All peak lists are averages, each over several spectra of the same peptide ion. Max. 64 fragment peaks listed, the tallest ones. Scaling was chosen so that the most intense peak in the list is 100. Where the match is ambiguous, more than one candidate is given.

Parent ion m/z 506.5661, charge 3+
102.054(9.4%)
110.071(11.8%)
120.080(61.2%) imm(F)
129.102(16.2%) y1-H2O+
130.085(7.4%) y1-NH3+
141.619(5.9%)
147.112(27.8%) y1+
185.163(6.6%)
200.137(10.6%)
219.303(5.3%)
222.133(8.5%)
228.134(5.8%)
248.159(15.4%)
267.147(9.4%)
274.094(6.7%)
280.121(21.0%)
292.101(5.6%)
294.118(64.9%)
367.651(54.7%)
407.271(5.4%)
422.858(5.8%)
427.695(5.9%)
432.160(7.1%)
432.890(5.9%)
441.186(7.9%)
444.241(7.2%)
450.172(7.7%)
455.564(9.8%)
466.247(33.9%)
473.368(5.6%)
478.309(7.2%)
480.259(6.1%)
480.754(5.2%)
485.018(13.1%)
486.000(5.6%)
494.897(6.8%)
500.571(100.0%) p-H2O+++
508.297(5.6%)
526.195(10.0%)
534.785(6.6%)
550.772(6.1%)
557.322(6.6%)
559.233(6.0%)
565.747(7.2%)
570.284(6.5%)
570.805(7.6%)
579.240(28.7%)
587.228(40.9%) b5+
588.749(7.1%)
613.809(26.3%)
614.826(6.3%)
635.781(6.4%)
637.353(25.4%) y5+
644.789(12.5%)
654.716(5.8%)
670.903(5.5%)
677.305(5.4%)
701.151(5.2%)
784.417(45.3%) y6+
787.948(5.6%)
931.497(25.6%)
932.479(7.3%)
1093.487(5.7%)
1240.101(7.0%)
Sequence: DLPNM[Oxidation]M[Oxidation]FPVM[Oxidation]FK - high
Elemental formula: C68H104N14O19S3 | Calculated monoisotopic mass: 1516.6764 Da | Bonds covered: 4 of 11 | Protein match: Oogenesin-2 (Oog2, Q7TPX8) | Residues: 30-41 | Species: Mus musculus | Residues whose order the peaks leave open: D1-M5, P8-F11

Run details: The analysed material came from Mus musculus. Fragment ions were generated by HCD.